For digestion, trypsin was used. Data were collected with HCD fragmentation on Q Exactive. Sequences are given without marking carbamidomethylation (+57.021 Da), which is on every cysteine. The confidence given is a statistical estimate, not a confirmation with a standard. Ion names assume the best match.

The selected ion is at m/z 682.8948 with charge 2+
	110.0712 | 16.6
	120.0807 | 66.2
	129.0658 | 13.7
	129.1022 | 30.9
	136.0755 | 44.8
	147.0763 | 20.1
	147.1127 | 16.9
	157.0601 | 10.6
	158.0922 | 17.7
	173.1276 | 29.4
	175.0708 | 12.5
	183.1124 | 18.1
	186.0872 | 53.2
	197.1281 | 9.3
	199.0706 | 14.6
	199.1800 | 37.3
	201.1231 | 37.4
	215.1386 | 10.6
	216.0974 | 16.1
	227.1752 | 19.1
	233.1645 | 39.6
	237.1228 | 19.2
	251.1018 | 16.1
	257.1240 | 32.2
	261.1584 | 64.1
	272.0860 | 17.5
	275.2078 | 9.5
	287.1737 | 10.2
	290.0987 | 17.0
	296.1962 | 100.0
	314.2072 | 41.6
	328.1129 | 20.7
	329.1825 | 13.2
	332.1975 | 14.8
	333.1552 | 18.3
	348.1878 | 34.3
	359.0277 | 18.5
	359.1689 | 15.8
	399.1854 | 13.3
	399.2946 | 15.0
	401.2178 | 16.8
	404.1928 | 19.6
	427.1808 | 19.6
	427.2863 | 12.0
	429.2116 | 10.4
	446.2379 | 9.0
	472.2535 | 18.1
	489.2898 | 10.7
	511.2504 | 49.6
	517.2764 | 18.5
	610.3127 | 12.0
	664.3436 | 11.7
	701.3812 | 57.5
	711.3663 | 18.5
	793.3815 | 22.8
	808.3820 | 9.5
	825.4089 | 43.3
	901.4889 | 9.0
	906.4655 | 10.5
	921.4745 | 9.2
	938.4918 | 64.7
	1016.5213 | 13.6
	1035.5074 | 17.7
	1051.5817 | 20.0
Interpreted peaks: 147.1127 = y1 +K | 261.1584 = y2 +N | 348.1878 = y3 +S | 511.2504 = y4 +Y | 610.3127 = y5 +V | 711.3663 = y6 +T | 825.4089 = y7 +N | 938.4918 = y8 +I | 1051.5817 = y9 +I | 201.1231 = b2 +LS | 314.2072 = b3 +L | 427.2863 = b4 +I | 129.1022 = y1-H2O | 808.3820 = y7-NH3 | 921.4745 = y8-NH3 | 183.1124 = b2-H2O | 296.1962 = b3-H2O | 173.1276 = a2 | 399.2946 = a4 | 199.1800 = internal-LI-CO | 216.0974 = internal-NT | 227.1752 = internal-LI | 251.1018 = internal-YS | 329.1825 = internal-INT | 136.0755 = immonium Y
Sequences that fit:
  LSLIINTVYSNK	99%
Modified residues: none; Monoisotopic mass: 1363.7711 Da; Precursor mass error: +2.9 ppm; Cleavages seen: 10 of 11; Specificity: one end was not made by the enzyme; Stretches of unproven order: L1-S2